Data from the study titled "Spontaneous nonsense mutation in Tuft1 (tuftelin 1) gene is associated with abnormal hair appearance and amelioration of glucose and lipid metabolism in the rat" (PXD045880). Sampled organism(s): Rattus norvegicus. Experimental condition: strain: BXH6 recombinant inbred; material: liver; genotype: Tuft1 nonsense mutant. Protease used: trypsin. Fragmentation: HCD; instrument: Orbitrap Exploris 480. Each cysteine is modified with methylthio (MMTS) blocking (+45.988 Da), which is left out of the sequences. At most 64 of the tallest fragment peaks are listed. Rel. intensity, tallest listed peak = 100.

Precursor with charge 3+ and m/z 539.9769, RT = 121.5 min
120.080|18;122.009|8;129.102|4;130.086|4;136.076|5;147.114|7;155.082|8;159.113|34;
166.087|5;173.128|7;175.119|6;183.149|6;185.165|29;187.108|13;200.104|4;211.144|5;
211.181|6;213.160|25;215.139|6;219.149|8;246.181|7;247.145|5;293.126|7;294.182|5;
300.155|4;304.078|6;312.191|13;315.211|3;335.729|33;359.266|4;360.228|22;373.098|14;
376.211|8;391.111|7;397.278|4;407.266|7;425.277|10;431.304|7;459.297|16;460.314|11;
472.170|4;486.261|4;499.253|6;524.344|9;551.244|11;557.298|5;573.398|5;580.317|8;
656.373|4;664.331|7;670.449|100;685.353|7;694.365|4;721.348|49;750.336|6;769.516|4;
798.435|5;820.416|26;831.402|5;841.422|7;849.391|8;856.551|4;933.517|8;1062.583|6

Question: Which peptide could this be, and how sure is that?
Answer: IVFVPGCSVPLTIVK
Match probability: 99%
Alternatives: n/a

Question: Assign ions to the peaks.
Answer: y1 = 147.114; y2 = 246.181; y3 = 359.266; y4 = 460.314; y5 = 573.398; y6 = 670.449; y6²⁺ = 335.729; y7 = 769.516; y8 = 856.551; y11²⁺ = 580.317; b2 = 213.160; b3 = 360.228; b4 = 459.297; y1-H2O = 129.102; y1-NH3 = 130.086; a2 = 185.165; a4 = 431.304; int(PG) = 155.082; int(PL-CO) = 183.149; int(PL) = 211.144; int(LT) = 215.139; int(VF-CO) = 219.149; int(VF) = 247.145; int(PLT-H2O) = 294.182; int(PGC) = 304.078; int(PLT) = 312.191; int(PGCS) = 391.111; int(PLTI) = 425.277; int(PLTIV) = 524.344; imm F = 120.080
Further peaks fit a co-eluting peptide: SVLDAAQIVGLNCLR [z=3] - y1 = 175.119; b2 = 187.108; y4 = 551.244; y5 = 664.331; b7 = 685.353; y6 = 721.348; b8 = 798.435; y7 = 820.416